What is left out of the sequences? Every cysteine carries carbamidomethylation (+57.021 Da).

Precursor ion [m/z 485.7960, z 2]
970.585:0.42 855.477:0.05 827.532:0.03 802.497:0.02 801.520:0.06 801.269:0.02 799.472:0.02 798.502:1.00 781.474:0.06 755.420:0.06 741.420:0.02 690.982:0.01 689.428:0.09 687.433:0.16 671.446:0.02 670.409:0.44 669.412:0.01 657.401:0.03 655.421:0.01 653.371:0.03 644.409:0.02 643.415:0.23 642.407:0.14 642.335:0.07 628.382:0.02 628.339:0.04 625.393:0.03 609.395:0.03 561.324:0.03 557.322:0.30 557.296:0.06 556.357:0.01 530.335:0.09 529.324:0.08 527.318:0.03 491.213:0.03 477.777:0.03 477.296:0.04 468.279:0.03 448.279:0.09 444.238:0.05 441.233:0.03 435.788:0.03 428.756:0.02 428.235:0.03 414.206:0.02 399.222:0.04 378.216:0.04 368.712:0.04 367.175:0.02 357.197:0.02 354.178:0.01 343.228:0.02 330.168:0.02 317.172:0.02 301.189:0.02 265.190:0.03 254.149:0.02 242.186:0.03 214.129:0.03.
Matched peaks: y3 +KPG 301.189, b2 +RG 214.129, b4 +MV 444.238, b5 +I 557.322, b6 +I 670.409, b7 +K 798.502, b8++ +P 448.279, y6-NH3 609.395, b6-NH3 653.371, b7-NH3 781.474, a3 317.172, a5 529.324, a6 642.407, parent 970.585, internal IK 242.186
Sequences that fit:
#1 RGMVIIKPG - 99%
Mods: none
Calculated mass: 969.5794 Da
Precursor mass error: -2.0 ppm
Intensity explained: 61%
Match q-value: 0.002
Protein match: Elongation factor Tu (tuf, A5FIJ9)
Species: Flavobacterium johnsoniae
Order not shown by the fragments: R1-G2, M3-V4

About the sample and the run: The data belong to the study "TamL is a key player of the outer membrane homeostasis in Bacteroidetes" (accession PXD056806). The sample material stems from Flavobacterium johnsoniae. Sample conditions: medium: CYE medium. The proteins had been digested by trypsin. Run on timsTOF Pro.